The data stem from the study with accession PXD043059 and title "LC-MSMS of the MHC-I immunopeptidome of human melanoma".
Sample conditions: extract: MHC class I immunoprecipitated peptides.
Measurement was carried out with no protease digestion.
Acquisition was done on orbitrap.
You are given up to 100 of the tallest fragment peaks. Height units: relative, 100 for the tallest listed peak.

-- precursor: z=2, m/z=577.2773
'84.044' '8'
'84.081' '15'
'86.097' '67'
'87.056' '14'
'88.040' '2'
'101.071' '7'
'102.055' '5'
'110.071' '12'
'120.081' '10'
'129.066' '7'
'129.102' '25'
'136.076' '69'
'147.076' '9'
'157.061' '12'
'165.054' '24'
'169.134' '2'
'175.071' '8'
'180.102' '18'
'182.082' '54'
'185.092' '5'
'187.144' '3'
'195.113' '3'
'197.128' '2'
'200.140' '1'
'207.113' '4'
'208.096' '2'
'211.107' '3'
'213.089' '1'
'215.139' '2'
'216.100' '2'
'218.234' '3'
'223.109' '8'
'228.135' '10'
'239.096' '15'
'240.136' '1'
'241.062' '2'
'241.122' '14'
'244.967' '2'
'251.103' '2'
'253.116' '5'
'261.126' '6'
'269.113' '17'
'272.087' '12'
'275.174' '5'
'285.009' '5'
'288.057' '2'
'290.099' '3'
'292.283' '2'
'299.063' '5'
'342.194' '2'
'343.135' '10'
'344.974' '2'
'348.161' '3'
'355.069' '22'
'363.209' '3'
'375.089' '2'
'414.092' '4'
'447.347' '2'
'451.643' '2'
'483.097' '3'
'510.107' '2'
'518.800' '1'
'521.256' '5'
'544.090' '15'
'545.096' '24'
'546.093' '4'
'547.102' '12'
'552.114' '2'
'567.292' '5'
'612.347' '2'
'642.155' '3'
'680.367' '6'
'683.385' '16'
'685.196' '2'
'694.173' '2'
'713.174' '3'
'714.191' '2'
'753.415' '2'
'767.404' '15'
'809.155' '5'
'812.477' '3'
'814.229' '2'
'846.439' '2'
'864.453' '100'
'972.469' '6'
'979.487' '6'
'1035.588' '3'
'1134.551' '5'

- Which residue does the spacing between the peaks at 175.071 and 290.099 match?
  Here the gap is 115.028, a match for aspartate (D) with its residue mass of 115.027.

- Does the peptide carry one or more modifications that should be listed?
  No.

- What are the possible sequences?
  SSDPSLRSAAY, 99%

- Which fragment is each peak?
  * 86.097 = immonium L/I
* 88.040 = immonium D
* 136.076 = immonium Y
* 147.076 = a2
* 157.061 = b2-H2O
* 175.071 = b2
* 182.082 = y1
* 185.092 = int. PS
* 213.089 = int. DP
* 253.116 = y2
* 272.087 = b3-H2O
* 290.099 = b3
* 567.292 = y5
* 612.347 = int. PSLRSA
* 680.367 = y6
* 767.404 = y7
* 846.439 = y8-H2O
* 864.453 = y8
* 972.469 = b10
* 979.487 = y9